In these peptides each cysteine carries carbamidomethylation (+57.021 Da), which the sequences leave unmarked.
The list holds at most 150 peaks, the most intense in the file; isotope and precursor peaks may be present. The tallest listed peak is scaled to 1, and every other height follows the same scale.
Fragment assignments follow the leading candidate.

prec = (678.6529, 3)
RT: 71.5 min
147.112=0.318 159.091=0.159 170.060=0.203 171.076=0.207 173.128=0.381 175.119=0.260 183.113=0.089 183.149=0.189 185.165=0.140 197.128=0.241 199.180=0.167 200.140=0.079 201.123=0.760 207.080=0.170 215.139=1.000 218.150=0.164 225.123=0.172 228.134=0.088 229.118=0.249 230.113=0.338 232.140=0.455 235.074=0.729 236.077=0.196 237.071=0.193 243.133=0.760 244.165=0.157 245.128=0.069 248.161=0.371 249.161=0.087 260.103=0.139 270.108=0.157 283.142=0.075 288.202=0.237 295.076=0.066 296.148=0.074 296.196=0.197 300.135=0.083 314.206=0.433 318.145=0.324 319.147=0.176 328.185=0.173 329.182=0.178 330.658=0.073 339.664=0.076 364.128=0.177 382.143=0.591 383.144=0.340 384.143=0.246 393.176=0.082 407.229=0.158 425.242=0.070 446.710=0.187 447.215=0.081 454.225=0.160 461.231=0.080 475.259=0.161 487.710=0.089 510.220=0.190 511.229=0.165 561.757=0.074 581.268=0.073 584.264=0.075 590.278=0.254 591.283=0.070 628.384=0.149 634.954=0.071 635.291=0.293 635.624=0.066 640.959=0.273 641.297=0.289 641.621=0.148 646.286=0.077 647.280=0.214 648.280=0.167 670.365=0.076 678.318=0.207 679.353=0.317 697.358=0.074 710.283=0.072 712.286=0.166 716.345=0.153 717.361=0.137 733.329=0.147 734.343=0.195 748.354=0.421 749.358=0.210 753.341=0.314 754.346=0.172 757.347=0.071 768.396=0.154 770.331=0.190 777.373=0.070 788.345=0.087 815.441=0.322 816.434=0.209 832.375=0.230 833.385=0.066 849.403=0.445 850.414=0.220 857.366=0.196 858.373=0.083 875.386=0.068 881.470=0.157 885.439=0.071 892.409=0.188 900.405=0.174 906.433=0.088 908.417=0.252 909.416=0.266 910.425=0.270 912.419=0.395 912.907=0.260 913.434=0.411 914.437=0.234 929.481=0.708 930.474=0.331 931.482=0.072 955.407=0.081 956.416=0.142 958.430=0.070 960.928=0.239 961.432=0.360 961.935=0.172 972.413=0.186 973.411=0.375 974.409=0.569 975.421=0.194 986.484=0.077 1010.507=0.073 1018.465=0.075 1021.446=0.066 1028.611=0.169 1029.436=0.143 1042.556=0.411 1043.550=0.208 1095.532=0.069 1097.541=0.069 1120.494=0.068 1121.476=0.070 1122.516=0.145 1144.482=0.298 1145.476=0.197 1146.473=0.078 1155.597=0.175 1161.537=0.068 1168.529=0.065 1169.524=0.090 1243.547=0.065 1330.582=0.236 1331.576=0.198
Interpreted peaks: y1 147.112, a2 183.149, y2-H2O 200.140, y2-NH3 201.123, y2 218.150, y3-H2O 329.182, y4 461.231, y5 590.278, y5 isotope 591.283, y17+++ 640.959, y17+++ isotope 641.297, y6 753.341, y6 isotope 754.346, y15-NH3++ 875.386, y7 900.405, y16++ 912.419, y17++ 960.928, y17++ isotope 961.432, y17++ 2nd isotope 961.935, y8 1029.436, y9 1144.482, y9 isotope 1145.476, y9 2nd isotope 1146.473, y10 1243.547, y11 1330.582, y11 isotope 1331.576
Peptide call: LPGDIAHSVDEFYENEAK (0.99)
Modified residues: none; Chemical formula: C90H132N22O32; Theoretical neutral mass: 2032.9378 Da; Mass error: -0.5 ppm; Share of listed intensity explained: 19%; Cleavages seen: 12 of 17; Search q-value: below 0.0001; From protein: GPR158/179 extracellular domain-containing protein (100118177, A0A7M7G419)

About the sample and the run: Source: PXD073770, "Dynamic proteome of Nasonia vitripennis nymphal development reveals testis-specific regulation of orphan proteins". This sample is of Nasonia vitripennis origin. Proteolytic enzyme: trypsin. Run on Q Exactive HF.